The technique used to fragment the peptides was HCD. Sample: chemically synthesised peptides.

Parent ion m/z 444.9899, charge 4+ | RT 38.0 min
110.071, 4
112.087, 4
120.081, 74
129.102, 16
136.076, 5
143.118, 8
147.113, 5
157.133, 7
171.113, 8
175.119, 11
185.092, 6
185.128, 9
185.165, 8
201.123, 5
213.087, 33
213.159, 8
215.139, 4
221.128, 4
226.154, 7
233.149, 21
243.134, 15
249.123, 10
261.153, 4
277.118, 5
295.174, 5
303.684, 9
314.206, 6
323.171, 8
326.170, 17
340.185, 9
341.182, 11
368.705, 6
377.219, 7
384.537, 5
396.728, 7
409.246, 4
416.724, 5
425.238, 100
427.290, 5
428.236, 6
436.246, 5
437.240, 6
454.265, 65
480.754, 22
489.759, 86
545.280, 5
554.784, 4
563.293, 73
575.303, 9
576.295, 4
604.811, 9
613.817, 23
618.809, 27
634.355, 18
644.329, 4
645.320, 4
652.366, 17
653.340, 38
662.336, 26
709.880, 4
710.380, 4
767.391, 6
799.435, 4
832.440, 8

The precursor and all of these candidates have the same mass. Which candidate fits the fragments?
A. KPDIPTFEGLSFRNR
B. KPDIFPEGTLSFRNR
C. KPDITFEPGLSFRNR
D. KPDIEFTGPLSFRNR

A fits best. b and y ions matched to peaks: 12 for A, 7 for B, 8 for C and 7 for D.

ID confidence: 99%
Peak identities:
  175.119 y(1)
  340.185 y(5)^2+
  396.728 y(6)^2+
  425.238 y(7)^2+
  489.759 y(8)^2+
  563.293 y(9)^2+
  613.817 y(10)^2+
  226.154 b(2)
  341.182 b(3)
  454.265 b(4)
  652.366 b(6)
  799.435 b(7)
  428.236 y(3)-NH3
  575.303 y(4)-NH3
  832.440 y(7)-NH3
  416.724 y(7)-NH3^2+
  480.754 y(8)-H2O^2+
  554.784 y(9)-NH3^2+
  604.811 y(10)-H2O^2+
  653.340 y(11)-H2O^2+
  709.880 y(12)-H2O^2+
  767.391 y(13)-H2O^2+
  323.171 b(3)-H2O
  437.240 b(4)-NH3
  634.355 b(6)-H2O
  143.118 int. GL-CO
  171.113 int. GL
  185.092 int. PD-CO
  201.123 int. LS
  213.087 int. PD
  221.128 int. TF-CO
  249.123 int. TF
  277.118 int. FE
  326.170 int. PDI
  645.320 int. PTFEGL
  112.087 immonium R-NH3
  120.081 immonium F
  710.380 y(12)-H2O^2+ isotope